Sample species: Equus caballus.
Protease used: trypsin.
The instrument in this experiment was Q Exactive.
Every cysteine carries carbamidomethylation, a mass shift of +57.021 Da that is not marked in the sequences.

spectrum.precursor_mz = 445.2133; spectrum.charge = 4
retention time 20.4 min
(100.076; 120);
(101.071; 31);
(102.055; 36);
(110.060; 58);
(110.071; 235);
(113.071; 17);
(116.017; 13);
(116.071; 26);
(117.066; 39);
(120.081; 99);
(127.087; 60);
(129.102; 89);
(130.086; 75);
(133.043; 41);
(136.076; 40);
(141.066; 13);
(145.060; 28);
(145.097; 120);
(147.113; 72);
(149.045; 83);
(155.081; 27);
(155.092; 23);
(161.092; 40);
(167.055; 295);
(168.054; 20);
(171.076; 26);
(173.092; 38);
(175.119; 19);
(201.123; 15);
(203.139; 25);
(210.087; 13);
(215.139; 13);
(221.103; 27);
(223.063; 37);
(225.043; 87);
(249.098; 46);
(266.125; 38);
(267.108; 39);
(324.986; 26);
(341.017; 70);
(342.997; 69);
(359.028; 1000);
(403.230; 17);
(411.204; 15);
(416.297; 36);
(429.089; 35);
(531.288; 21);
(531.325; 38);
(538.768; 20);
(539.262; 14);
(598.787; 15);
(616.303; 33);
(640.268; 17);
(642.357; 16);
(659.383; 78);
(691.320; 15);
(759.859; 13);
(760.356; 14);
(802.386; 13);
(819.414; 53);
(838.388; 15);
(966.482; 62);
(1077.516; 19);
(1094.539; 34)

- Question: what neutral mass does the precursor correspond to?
  It is 1776.824 Da, since (m/z − 1.00728) × 4 gives that value.

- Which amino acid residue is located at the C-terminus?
  Lysine (K).

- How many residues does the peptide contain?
  16 residues.

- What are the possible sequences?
  ATSGTEHQFCGGRLEK 0.99

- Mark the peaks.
  imm. H at 110.07, a2 at 145.10, imm. F at 120.08, y1-H2O at 129.10, y6 at 659.38, y1-NH3 at 130.09, y1 at 147.11, y8 at 966.48, y7 at 819.41, imm. C(cam) at 133.04, b2 at 173.09, imm. E at 102.06, y9 at 1094.54, y10++ at 616.30, imm. Q at 101.07, b2-H2O at 155.08, y9-H2O++ at 538.77, y9-NH3 at 1077.52, y6-NH3 at 642.36, y10+++ at 411.20, y9-NH3++ at 539.26, y13++ iso1 at 760.36, y13++ at 759.86, y7-NH3 at 802.39